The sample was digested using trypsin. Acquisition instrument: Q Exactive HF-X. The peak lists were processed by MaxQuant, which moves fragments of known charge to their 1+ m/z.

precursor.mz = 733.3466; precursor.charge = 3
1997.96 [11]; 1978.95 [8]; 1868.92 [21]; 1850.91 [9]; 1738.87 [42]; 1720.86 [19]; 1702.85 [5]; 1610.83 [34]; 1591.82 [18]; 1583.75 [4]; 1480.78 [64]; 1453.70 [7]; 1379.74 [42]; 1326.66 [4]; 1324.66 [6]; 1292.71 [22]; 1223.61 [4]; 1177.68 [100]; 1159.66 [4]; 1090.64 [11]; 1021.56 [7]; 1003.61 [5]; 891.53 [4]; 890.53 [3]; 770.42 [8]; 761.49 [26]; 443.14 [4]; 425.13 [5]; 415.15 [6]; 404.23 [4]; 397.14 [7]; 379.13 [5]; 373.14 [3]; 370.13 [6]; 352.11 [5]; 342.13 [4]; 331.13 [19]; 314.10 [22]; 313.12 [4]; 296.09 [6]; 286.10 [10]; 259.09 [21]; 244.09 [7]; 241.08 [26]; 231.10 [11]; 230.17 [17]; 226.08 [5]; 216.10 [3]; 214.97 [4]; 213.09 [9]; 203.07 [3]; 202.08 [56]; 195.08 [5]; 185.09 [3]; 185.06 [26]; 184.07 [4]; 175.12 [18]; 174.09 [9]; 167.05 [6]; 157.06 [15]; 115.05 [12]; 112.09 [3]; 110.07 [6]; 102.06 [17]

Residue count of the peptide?
Its length is 17 residues.

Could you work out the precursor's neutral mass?
2197.018 Da; that is (m/z − 1.00728) times 3.

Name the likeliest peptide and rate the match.
* SNEEEETSDSSLEK(tmt)QTR	0.99

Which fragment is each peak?
imm(E) = 102.06, imm(R-NH3) = 112.09, a2 = 174.09, y1 = 175.12, b2-H2O = 184.07, b2-NH3 = 185.06, b2 = 202.08, int. SD = 203.07, int. ET-H2O = 213.09, int. NE-CO = 216.10, int. NE-H2O = 226.08, tag ion = 230.17, int. ET = 231.10, int. EE-H2O = 241.08, int. NE = 244.09, int. EE = 259.09, b3-H2O = 313.12, b3-NH3 = 314.10, b3 = 331.13, int. NEE = 373.14, y3 = 404.23, b4-NH3 = 443.14, y4 = 761.49, y5 = 890.53, y6 = 1003.61, y7 = 1090.64, y8-H2O = 1159.66, y8 = 1177.68, y9 = 1292.71, y10 = 1379.74, y11 = 1480.78, y12-H2O = 1591.82, y13-H2O = 1720.86, y13 = 1738.87, y15-H2O = 1978.95

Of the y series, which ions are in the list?
y1, y3, y4, y5, y6, y7, y8, y9, y10, y11 and y13.